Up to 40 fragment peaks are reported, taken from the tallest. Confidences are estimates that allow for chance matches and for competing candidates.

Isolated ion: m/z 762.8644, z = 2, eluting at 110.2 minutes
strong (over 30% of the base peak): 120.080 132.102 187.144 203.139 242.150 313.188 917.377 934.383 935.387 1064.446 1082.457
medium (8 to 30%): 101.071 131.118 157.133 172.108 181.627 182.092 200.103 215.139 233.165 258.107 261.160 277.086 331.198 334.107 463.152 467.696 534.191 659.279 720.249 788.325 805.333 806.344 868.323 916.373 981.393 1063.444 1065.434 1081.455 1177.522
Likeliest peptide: TIGEM[Oxidation]EQEFLQAL 99%
Formula: C66H105N15O24S
Error: -2.3 ppm
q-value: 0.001
Assigned peaks:
101.071 imm Q
120.080 imm F
132.102 y1
172.108 internal QA-CO
187.144 a2
200.103 internal QA
203.139 y2
215.139 b2
233.165 internal FL-CO
242.150 internal LQ
258.107 internal EQ
261.160 internal FL
277.086 internal EM[Oxidation]
313.188 y3-H2O
331.198 y3
334.107 internal GEM[Oxidation]
463.152 internal GEM[Oxidation]E
659.279 b6-H2O
805.333 b7
916.373 b8-H2O
934.383 b8
1063.444 b9-H2O
1081.455 b9
1177.522 b10-NH3

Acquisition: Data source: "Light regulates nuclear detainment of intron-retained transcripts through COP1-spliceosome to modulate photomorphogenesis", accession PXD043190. organism=Arabidopsis thaliana. Sample details: genotype: DCS2 overexpression (YFP tag); treatment: immunoprecipitation bait DCS2 (YFP tag). Digestion of the proteins employed trypsin. Tandem mass spectra were obtained on Orbitrap Fusion by means of HCD fragmentation.